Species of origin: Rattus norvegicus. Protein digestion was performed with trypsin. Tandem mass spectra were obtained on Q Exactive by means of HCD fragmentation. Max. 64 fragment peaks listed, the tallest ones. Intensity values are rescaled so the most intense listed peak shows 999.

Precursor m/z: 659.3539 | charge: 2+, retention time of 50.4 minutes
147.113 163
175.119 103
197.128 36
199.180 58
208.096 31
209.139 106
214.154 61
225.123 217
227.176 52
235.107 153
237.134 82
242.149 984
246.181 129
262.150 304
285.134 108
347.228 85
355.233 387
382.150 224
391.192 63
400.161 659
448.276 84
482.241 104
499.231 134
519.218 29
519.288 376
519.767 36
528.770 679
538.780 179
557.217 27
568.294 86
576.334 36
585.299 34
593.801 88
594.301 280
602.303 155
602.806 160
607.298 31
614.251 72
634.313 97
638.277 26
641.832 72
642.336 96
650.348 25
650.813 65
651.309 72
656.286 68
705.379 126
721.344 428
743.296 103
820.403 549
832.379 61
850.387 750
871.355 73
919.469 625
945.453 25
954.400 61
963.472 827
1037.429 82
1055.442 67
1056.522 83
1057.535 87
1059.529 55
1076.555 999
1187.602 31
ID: LQLLESDKESR, probability 0.99
Elemental formula: C55H96N16O21 | Error: -0.3 ppm | Share of listed intensity explained: 55% | Observed mass: 1316.693 Da | Stretches of unproven order: none
Ions assigned: 175.12 = y1 | 262.15 = y2 | 391.19 = y3 | 519.29 = y4 | 634.31 = y5 | 721.34 = y6 | 850.39 = y7 | 963.47 = y8 | 482.24 = y8^2 | 1076.56 = y9 | 538.78 = y9^2 | 602.81 = y10^2 | 242.15 = b2 | 355.23 = b3 | 832.38 = y7-H2O | 945.45 = y8-H2O | 1059.53 = y9-NH3 | 593.80 = y10-H2O^2 | 594.30 = y10-NH3^2 | 225.12 = b2-NH3 | 214.15 = a2 | 650.35 = prec-H2O^2 | 199.18 = internal LL-CO | 227.18 = internal LL